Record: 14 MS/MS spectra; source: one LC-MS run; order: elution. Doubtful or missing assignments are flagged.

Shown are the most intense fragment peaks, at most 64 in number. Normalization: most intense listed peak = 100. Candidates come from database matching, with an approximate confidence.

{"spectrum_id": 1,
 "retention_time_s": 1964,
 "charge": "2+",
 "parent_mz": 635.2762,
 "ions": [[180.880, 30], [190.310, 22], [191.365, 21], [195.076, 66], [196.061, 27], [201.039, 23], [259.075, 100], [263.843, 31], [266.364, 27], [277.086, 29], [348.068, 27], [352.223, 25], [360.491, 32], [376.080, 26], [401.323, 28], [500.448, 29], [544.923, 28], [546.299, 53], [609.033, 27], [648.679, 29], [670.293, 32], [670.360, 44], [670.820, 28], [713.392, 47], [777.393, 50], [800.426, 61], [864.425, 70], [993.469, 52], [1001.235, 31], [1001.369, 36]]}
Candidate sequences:
  EM(+15.99)ESGLM(+15.99)NAQK, probability 90%
Peak assignments:
| m/z | ion |
|---|---|
| 259.08 | b2-H2O+ |
| 277.09 | b2+ |
| 713.39 | y7-CH4SO+ |
| 777.39 | y7+ |
| 800.43 | y8-CH4SO+ |
| 864.43 | y8+ |
| 993.47 | y9+ |

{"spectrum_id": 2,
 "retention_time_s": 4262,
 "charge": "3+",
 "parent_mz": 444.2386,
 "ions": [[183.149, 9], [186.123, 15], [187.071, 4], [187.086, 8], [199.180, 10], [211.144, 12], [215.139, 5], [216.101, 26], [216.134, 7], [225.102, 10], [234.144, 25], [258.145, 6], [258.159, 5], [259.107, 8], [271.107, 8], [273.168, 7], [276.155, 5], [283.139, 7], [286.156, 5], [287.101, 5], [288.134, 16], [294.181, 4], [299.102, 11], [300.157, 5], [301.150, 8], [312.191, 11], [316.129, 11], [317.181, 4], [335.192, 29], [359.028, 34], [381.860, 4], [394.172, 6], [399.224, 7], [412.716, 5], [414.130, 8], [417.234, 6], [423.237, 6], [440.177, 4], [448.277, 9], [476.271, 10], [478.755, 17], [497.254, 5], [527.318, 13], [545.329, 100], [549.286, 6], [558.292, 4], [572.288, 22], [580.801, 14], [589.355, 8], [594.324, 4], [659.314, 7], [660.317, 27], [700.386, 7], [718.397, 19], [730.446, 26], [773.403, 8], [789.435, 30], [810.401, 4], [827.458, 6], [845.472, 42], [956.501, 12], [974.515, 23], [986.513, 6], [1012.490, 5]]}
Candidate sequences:
  AVWEDGKPLTSK, probability 99%
Peak assignments:
| m/z | ion |
|---|---|
| 183.15 | PL-CO internal |
| 186.12 | GK internal |
| 211.14 | PL internal |
| 215.14 | LT internal |
| 216.13 | y2-H2O+ |
| 234.14 | y2+ |
| 258.16 | VW-CO internal |
| 273.17 | y5++ |
| 286.16 | VW internal |
| 288.13 | WE-CO internal |
| 294.18 | PLT-H2O internal |
| 301.15 | DGK internal |
| 312.19 | PLT internal |
| 316.13 | WE internal |
| 317.18 | y3-H2O+ |
| 335.19 | y3+ |
| 399.22 | PLTS internal |
| 423.24 | y8++ |
| 448.28 | y4+ |
| 478.76 | y9-H2O++ |
| 527.32 | y5-H2O+ |
| 545.33 | y5+ |
| 549.29 | b10++ |
| 572.29 | y10-NH3++ |
| 580.80 | y10++ |
| 730.45 | y7+ |
| 827.46 | y8-H2O+ |
| 845.47 | y8+ |
| 956.50 | y9-H2O+ |
| 974.52 | y9+ |
Probable second peptide in the scan: VAELSLEK, charge 2, m/z 444.75; its peaks: y2+ 276.16, b3+ 300.16, y4+ 476.27, y5+ 589.36, y6+ 718.40, y7+ 789.44

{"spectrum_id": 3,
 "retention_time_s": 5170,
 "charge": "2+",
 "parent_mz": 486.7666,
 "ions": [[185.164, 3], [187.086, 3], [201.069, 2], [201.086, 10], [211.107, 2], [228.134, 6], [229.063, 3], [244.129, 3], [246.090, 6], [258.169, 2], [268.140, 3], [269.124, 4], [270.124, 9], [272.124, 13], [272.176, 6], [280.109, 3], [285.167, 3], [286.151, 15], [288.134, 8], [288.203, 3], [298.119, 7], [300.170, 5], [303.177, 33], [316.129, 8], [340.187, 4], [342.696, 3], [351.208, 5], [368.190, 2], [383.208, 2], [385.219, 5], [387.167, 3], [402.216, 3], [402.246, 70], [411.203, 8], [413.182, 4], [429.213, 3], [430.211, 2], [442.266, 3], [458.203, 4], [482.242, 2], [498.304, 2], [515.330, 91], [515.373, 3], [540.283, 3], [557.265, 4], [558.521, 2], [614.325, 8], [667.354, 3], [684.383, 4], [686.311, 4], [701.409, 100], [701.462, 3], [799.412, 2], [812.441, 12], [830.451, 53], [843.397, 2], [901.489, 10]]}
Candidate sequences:
  AAEWLVQR, probability 99%
Peak assignments:
| m/z | ion |
|---|---|
| 201.09 | AE internal |
| 228.13 | VQ internal |
| 244.13 | a3+ |
| 258.17 | y4++ |
| 272.12 | b3+ |
| 272.18 | WL-CO internal |
| 285.17 | y2-H2O+ |
| 286.15 | y2-NH3+ |
| 288.13 | EW-CO internal |
| 298.12 | EW-H2O internal |
| 300.17 | WL internal |
| 303.18 | y2+ |
| 316.13 | EW internal |
| 342.70 | y5-NH3++ |
| 351.21 | y5++ |
| 385.22 | y3-NH3+ |
| 387.17 | AEW internal |
| 402.25 | y3+ |
| 411.20 | EWL-H2O internal |
| 429.21 | EWL internal |
| 430.21 | a4+ |
| 458.20 | b4+ |
| 498.30 | y4-NH3+ |
| 515.33 | y4+ |
| 684.38 | y5-NH3+ |
| 701.41 | y5+ |
| 812.44 | y6-H2O+ |
| 830.45 | y6+ |
| 901.49 | y7+ |

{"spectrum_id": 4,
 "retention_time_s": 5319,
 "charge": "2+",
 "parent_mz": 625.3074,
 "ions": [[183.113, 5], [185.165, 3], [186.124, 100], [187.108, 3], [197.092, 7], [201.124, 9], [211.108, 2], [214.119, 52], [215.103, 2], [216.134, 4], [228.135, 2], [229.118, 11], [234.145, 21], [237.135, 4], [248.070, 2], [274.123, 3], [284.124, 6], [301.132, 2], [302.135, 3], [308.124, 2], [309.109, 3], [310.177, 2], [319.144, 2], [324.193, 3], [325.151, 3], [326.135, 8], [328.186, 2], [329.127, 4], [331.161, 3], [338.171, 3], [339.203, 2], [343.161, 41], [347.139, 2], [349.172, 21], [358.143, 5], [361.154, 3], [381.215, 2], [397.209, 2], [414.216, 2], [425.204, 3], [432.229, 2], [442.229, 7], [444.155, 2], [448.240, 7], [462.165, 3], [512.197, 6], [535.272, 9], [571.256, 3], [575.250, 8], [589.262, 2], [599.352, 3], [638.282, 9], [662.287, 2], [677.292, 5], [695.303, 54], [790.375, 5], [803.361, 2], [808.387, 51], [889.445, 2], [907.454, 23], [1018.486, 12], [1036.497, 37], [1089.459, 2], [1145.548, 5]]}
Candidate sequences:
  MSGADLEQASLK, probability 85%
  something else, probability 15%
Peak assignments:
| m/z | ion |
|---|---|
| 319.14 | a4+ |
| 329.13 | b4-H2O+ |
| 347.14 | b4+ |
| 444.16 | b5-H2O+ |
| 462.17 | b5+ |
| 575.25 | b6+ |

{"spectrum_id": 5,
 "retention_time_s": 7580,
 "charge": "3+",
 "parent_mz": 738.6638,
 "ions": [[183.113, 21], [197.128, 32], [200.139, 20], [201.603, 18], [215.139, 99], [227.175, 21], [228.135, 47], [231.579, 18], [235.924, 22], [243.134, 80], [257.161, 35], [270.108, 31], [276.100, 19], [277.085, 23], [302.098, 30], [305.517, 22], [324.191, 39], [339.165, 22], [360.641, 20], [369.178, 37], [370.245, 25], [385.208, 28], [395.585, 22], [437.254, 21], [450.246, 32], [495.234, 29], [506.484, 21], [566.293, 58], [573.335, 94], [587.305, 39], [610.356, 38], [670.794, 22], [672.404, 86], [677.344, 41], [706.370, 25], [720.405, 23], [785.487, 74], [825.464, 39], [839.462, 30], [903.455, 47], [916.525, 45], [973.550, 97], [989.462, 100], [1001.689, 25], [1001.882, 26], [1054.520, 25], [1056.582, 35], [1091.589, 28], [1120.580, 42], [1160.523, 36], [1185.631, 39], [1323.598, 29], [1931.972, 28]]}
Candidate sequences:
  ELVAAM(+15.99)EMYGNPSSMHAFGR, probability 60%
  ELVAAMEM(+15.99)YGNPSSMHAFGR, probability 25%
Peak assignments for the leading candidate:
| m/z | ion |
|---|---|
| 215.14 | a2+ |
| 243.13 | b2+ |
| 324.19 | b3-H2O+ |
| 450.25 | y4+ |
| 495.23 | y9++ |
| 587.31 | y5+ |
| 989.46 | y9+ |
| 1160.52 | y11+ |
| 1323.60 | y12+ |
Probable second peptide in the scan: LNEM(+15.99)GMLVGEIVR, charge 2, m/z 738.88; its peaks: b2+ 228.14, y5+ 573.34, y6+ 672.40, y7+ 785.49, y8+ 916.53, y9+ 973.55, y10+ 1120.58

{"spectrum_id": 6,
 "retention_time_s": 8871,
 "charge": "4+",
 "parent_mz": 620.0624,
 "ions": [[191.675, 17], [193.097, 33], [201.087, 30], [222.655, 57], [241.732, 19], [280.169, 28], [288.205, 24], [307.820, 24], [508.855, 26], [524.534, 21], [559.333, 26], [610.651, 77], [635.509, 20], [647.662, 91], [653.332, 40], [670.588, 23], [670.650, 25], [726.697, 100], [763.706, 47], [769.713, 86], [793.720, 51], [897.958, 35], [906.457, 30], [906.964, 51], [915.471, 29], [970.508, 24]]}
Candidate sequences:
  VAEGYQSEADLERELIDDLRR, probability 90%
Peak assignments:
| m/z | ion |
|---|---|
| 201.09 | AE internal |
| 222.66 | y3++ |
| 280.17 | y4++ |
| 559.33 | y4+ |
| 610.65 | y15+++ |
| 653.33 | y16+++ |
| 726.70 | y18+++ |
| 769.71 | y19+++ |
| 906.46 | y15-H2O++ |
| 906.96 | y15-NH3++ |
| 915.47 | y15++ |

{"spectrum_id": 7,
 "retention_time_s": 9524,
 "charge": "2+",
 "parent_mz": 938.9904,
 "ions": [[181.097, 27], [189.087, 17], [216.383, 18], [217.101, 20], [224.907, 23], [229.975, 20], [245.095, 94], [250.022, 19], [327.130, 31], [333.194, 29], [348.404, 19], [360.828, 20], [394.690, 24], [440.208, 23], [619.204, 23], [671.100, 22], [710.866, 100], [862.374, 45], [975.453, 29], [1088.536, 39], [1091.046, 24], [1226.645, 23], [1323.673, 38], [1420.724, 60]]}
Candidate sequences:
  LVPM(+15.99)PPGYFAGGDILWK, probability 60%
  something else, probability 40%
Peak assignments:
| m/z | ion |
|---|---|
| 333.19 | y2+ |
| 710.87 | y13++ |
| 1323.67 | y12+ |
| 1420.72 | y13+ |

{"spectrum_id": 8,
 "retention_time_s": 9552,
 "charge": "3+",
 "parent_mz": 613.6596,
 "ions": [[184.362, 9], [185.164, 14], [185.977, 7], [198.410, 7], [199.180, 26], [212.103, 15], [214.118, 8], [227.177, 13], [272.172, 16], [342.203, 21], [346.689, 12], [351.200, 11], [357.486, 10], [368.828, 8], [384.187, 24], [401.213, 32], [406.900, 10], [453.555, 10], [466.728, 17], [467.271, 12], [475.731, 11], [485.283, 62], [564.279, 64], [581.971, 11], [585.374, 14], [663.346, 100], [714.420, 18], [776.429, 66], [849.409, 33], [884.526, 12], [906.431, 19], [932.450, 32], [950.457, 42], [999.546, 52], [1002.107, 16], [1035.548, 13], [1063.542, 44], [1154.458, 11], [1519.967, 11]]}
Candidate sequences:
  TFRDSIETLLVYPER, probability 90%
Peak assignments:
| m/z | ion |
|---|---|
| 199.18 | LL-CO internal |
| 227.18 | LL internal |
| 384.19 | y3-NH3+ |
| 401.21 | y3+ |
| 466.73 | b8-H2O++ |
| 475.73 | b8++ |
| 564.28 | y4+ |
| 663.35 | y5+ |
| 776.43 | y6+ |
| 849.41 | b7+ |
| 932.45 | b8-H2O+ |
| 950.46 | b8+ |
| 1035.55 | a9+ |
| 1063.54 | b9+ |

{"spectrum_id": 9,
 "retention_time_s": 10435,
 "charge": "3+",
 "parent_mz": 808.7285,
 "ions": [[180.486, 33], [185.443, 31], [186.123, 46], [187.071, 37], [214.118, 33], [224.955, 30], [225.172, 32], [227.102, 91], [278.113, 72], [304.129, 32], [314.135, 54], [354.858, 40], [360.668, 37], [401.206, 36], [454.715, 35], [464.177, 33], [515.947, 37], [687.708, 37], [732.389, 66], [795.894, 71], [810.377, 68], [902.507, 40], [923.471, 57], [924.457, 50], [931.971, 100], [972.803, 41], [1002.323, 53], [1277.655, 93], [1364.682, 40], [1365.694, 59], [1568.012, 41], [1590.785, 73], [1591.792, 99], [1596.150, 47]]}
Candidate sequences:
  EGYNVGTLPESPEKLFEMLDR, probability 90%
Peak assignments:
| m/z | ion |
|---|---|
| 187.07 | b2+ |
| 314.14 | PES internal |
| 464.18 | b4+ |
| 795.89 | y13++ |
| 810.38 | y6+ |
| 923.47 | y7+ |
| 1277.66 | y10+ |
| 1364.68 | y11+ |
| 1365.69 | y11+ isotope |
| 1590.79 | y13+ |
| 1591.79 | y13+ isotope |

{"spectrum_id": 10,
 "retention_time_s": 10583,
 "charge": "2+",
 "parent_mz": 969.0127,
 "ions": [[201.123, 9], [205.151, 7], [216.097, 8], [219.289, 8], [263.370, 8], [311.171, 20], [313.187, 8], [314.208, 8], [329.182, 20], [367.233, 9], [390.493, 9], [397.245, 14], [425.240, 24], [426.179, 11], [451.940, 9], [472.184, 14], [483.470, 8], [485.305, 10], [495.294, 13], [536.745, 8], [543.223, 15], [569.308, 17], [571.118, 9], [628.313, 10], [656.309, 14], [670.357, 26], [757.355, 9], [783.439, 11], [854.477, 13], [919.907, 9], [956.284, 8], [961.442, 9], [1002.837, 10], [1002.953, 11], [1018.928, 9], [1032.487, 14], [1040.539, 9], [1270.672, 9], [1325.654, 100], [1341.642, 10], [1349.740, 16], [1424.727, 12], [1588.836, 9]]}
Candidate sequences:
  QSLLAVPGMGEAITGFAFK, probability 99%
Peak assignments:
| m/z | ion |
|---|---|
| 201.12 | SL internal |
| 216.10 | b2+ |
| 311.17 | b3-H2O+ |
| 314.21 | SLL internal |
| 329.18 | b3+ |
| 425.24 | b4-NH3+ |
| 472.18 | PGMGE internal |
| 495.29 | b5-H2O+ |
| 543.22 | PGMGEA internal |
| 569.31 | y5+ |
| 670.36 | y6+ |
| 783.44 | y7+ |
| 854.48 | y8+ |
| 1040.54 | y10+ |
| 1325.65 | y13+ |
| 1424.73 | y14+ |

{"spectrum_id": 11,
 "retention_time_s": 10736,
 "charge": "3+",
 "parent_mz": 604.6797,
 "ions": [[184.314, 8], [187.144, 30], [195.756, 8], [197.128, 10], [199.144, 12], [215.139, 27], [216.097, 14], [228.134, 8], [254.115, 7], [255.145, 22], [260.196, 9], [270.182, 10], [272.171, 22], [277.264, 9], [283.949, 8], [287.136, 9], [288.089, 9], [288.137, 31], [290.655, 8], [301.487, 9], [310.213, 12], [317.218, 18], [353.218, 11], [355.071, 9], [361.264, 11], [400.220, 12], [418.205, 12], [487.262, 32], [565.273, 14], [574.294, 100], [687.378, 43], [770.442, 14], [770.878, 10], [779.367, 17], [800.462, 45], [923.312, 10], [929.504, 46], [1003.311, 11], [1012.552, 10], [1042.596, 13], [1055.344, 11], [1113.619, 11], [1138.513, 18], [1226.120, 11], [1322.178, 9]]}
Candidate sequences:
  GVITLSQAIELLSTNPR, probability 99%
Peak assignments:
| m/z | ion |
|---|---|
| 187.14 | IT-CO internal |
| 197.13 | IT-H2O internal |
| 215.14 | IT internal |
| 216.10 | SQ internal |
| 255.15 | y2-NH3+ |
| 270.18 | b3+ |
| 272.17 | y2+ |
| 287.14 | SQA internal |
| 353.22 | b4-H2O+ |
| 400.22 | LSQA internal |
| 487.26 | y4+ |
| 574.29 | y5+ |
| 687.38 | y6+ |
| 770.44 | b8+ |
| 800.46 | y7+ |
| 929.50 | y8+ |
| 1042.60 | y9+ |
| 1113.62 | y10+ |

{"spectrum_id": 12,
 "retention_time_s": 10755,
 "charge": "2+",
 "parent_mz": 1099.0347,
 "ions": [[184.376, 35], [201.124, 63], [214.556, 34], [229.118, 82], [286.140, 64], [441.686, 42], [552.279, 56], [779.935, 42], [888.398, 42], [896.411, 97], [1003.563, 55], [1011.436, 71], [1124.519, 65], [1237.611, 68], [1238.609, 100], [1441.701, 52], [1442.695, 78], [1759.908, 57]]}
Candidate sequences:
  VELDGLEGFLIDASADETFR, probability 90%
Peak assignments:
| m/z | ion |
|---|---|
| 201.12 | a2+ |
| 229.12 | b2+ |
| 286.14 | LDG internal |
| 552.28 | y4+ |
| 896.41 | y8+ |
| 1011.44 | y9+ |
| 1124.52 | y10+ |
| 1237.61 | y11+ |
| 1238.61 | y11+ isotope |
| 1441.70 | y13+ |
| 1442.70 | y13+ isotope |

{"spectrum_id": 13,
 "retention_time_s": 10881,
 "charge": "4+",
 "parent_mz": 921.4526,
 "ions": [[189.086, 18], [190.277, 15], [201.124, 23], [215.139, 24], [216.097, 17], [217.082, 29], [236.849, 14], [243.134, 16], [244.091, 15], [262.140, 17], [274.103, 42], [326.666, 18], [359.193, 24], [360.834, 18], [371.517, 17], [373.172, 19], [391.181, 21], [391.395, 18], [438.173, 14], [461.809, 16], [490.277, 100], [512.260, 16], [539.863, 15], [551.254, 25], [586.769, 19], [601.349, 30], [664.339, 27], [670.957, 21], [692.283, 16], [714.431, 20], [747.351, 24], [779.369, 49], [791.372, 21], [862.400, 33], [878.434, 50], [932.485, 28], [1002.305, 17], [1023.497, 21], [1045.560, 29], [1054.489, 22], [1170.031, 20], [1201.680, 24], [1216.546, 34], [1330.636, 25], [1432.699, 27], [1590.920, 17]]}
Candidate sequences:
  SEGIVSLLEFRDDDEIKVGDDVEVYLENIEDK, probability 60%
  something else, probability 40%
Peak assignments:
| m/z | ion |
|---|---|
| 189.09 | a2+ |
| 217.08 | b2+ |
| 262.14 | y2+ |
| 274.10 | b3+ |
| 373.17 | y3-H2O+ |
| 391.18 | y3+ |
| 747.35 | y6+ |
| 1023.50 | y8+ |
| 1330.64 | b24++ |

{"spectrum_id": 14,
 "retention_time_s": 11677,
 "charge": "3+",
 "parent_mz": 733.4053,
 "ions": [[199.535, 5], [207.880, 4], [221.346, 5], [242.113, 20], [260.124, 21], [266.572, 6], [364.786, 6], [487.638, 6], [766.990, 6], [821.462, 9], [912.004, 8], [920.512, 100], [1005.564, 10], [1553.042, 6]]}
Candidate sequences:
  TSAVPTIEELIQRLEEITR, probability 60%
  something else, probability 40%
Peak assignments:
| m/z | ion |
|---|---|
| 242.11 | b3-H2O+ |
| 260.12 | b3+ |
| 821.46 | y13++ |
| 912.00 | y15-NH3++ |
| 920.51 | y15++ |
| 1005.56 | y17++ |

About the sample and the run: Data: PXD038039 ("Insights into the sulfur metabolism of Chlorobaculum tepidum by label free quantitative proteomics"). The sample under study is from Chlorobaculum tepidum TLS. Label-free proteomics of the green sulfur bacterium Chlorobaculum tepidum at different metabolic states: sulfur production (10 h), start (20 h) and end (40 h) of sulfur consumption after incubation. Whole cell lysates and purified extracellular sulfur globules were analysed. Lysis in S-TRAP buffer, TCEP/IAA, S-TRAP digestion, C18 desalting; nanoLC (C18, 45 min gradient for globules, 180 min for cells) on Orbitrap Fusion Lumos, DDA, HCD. Recorded for this sample: material: whole cell lysate; time: 40 hours post incubation. Cleaved with trypsin. Fragmentation type: HCD.